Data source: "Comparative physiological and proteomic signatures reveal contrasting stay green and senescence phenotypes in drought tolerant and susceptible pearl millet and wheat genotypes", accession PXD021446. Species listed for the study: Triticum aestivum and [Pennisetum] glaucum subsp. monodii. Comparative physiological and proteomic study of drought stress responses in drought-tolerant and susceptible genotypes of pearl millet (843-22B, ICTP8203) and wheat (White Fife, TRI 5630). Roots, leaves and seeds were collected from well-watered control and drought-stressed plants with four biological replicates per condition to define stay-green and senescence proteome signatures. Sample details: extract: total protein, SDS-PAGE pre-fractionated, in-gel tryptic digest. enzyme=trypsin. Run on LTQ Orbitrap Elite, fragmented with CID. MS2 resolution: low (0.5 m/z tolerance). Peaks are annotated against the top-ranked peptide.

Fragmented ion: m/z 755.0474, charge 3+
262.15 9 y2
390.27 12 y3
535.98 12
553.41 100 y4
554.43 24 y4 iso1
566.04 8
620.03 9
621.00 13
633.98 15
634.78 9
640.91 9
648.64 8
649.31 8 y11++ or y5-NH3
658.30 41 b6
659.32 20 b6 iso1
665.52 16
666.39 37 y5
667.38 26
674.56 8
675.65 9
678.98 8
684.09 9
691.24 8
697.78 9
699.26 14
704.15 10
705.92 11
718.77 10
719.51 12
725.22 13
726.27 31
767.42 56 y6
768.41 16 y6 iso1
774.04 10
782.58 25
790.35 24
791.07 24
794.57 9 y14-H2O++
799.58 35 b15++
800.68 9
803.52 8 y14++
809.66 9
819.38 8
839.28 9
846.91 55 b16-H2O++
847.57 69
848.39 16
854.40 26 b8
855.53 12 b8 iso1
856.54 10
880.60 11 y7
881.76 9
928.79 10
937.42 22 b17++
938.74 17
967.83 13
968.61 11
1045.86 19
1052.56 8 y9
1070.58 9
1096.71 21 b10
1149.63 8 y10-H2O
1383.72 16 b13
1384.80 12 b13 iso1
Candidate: NPFGEIPVLEDGDLTLYQSR (prob. 0.99)
Modifications: none | Chemical formula: C101H155N25O34 | Intensity explained: 49% | Bonds covered: 10 of 19 | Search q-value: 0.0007 | Order not fixed by the main ion series: N1-I6, P7-V8, L9-E10, G12-D13, S19-R20